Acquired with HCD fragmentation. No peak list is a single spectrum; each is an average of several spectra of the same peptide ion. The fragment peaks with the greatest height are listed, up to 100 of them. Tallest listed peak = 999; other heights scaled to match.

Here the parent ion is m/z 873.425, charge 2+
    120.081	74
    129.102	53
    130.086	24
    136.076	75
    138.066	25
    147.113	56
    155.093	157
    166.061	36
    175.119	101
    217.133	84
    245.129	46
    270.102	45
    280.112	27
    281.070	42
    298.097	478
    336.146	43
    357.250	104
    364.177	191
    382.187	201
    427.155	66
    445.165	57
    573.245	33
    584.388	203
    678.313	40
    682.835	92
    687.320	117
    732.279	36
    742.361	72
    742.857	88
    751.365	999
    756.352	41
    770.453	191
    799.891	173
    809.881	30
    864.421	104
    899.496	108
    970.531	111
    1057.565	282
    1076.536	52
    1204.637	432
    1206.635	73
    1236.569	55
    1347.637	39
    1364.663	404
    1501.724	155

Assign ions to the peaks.
120.081 -> F immonium, 129.102 -> y(1)-H2O, 130.086 -> y(1)-NH3, 147.113 -> y(1), 217.133 -> a(2), 245.129 -> b(2), 270.102 -> int. HC[Carbamidomethyl]-CO, 298.097 -> int. HC[Carbamidomethyl], 357.250 -> y(3), 364.177 -> b(3)-H2O, 382.187 -> b(3), 445.165 -> int. HC[Carbamidomethyl]F, 584.388 -> y(5), 682.835 -> y(12) 2+, 742.361 -> y(13)-H2O 2+, 742.857 -> y(13)-NH3 2+, 751.365 -> y(13) 2+, 770.453 -> y(7), 799.891 -> y(14) 2+, 864.421 -> prec-H2O 2+, 899.496 -> y(8), 970.531 -> y(9), 1057.565 -> y(10), 1204.637 -> y(11), 1347.637 -> y(12)-NH3, 1364.663 -> y(12), 1501.724 -> y(13)

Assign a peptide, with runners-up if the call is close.
FPHC[Carbamidomethyl]FSAEGEARPLK
Probability: 99%

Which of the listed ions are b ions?
b2 and b3.

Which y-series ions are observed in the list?
y1, y3, y5, y7, y8, y9, y10, y11, y12, y13 and y14.

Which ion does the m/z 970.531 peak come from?
That's y(9) at m/z 970.531, in other words the last 9 residues (AEGEARPLK), charge 1+.